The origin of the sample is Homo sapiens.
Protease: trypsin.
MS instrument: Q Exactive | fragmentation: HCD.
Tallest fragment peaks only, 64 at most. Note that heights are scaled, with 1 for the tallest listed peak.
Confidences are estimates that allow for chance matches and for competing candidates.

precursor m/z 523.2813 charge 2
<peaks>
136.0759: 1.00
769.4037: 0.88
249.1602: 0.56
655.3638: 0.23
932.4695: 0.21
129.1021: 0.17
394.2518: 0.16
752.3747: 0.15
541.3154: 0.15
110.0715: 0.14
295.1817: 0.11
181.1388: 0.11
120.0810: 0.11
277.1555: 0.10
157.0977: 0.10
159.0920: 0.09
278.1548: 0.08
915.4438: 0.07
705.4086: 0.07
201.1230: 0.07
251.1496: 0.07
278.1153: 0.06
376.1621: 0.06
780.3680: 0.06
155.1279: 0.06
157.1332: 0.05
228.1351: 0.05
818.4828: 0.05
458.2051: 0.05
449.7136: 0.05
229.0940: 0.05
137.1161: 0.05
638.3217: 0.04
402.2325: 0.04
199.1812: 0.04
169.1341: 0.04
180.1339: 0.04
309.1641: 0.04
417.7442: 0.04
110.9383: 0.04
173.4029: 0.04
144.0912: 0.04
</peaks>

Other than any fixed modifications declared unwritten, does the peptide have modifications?
The answer is yes: a heavy SILAC label on R8.

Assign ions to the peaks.
181.1388 y1
295.1817 y2
394.2518 y3
541.3154 y4
655.3638 y5
769.4037 y6
932.4695 y7
277.1555 b2
278.1548 y2-NH3
752.3747 y6-NH3
915.4438 y7-NH3
249.1602 a2
229.0940 internal NN
278.1153 internal YN
376.1621 internal NNF
120.0810 imm. F
136.0759 imm. Y

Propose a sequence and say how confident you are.
LYNNFVNR(+6.02)
Posterior probability: 0.99
Also possible: none

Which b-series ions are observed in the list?
b2.